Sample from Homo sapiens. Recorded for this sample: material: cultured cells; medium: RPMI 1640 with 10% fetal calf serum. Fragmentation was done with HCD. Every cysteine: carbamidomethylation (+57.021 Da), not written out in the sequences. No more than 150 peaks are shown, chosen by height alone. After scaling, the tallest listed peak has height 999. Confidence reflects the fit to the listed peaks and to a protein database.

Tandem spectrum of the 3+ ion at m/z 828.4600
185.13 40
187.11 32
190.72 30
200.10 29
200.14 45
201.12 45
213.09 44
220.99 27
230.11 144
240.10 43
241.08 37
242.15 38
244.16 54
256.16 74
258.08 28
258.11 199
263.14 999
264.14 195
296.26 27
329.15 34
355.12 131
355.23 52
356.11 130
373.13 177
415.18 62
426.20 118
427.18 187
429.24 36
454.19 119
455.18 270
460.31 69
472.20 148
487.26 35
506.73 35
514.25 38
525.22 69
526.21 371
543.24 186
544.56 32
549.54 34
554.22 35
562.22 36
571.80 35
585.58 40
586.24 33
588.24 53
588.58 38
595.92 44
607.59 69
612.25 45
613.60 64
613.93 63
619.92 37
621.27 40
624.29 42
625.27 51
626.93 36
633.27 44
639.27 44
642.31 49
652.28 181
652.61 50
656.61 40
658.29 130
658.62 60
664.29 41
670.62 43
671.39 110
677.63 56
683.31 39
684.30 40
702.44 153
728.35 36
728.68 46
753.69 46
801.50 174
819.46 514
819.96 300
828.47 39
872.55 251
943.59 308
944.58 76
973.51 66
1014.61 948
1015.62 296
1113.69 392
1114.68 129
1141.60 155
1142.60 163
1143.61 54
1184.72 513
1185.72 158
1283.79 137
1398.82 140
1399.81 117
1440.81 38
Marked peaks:
- y4, 460.31
- y6 +LE, 702.44
- y7 +V, 801.50
- y8 +A, 872.55
- y9 +A, 943.59
- y10 +A, 1014.61
- y11 +V, 1113.69
- y12 +A, 1184.72
- y13 +V, 1283.79
- y14 +D, 1398.82
- b4^2, 230.11
- y16-18^2, 819.46
- int AVA, 242.15
- int QED-18, 355.12
- int AAVL, 355.23
- int QED, 373.13
- int EDVA, 415.18
- int QEDV, 472.20
- y16-18^2 M+1, 819.96
- y10 M+1, 1015.62
- y12 M+1, 1185.72
Candidate sequences:
1. [Carbamyl]-KDATLQKQEDVAVAAAVLESLLK (0.98)
Chemical formula: C108H187N29O37
Monoisotopic mass: 2482.3643 Da
Precursor mass error: -2.5 ppm
Explained intensity: 45%
Cleavages seen: 11 of 22
Protein: Man(5)GlcNAc(2)-PP-dolichol translocation protein RFT1 (RFT1, Q96AA3)
Residues: 312-334
Precursor neutral mass: 2482.358 Da